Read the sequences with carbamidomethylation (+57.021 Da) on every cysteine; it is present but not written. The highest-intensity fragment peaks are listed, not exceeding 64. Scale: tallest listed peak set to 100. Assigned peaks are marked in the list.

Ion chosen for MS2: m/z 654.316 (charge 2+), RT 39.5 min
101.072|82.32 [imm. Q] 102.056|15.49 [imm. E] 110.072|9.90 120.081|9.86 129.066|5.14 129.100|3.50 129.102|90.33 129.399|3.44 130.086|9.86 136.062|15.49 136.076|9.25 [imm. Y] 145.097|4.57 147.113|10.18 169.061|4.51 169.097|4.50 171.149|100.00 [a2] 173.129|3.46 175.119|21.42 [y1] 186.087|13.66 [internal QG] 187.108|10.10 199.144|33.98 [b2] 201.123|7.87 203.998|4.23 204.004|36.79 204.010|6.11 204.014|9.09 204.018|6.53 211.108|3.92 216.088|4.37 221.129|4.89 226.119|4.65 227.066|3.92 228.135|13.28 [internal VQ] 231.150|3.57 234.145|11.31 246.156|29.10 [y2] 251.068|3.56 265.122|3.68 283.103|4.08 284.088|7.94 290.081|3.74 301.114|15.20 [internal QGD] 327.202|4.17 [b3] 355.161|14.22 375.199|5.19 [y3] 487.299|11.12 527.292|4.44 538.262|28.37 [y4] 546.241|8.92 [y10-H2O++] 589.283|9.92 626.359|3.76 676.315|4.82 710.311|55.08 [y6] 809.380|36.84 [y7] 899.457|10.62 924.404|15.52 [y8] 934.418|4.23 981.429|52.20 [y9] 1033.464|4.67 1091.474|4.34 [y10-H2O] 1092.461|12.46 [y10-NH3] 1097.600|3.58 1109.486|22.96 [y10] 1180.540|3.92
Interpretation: VVQGDVGDYEAR (prob. 99%)
Modifications: none | Theoretical neutral mass: 1306.6153 Da | Explained intensity: 60% | Backbone bonds with an ion: 9 of 11 | Specificity: one end was not made by the enzyme | Order taken from the database: G7-D8

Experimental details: The digest was prepared with trypsin. For these measurements the instrument was Q Exactive.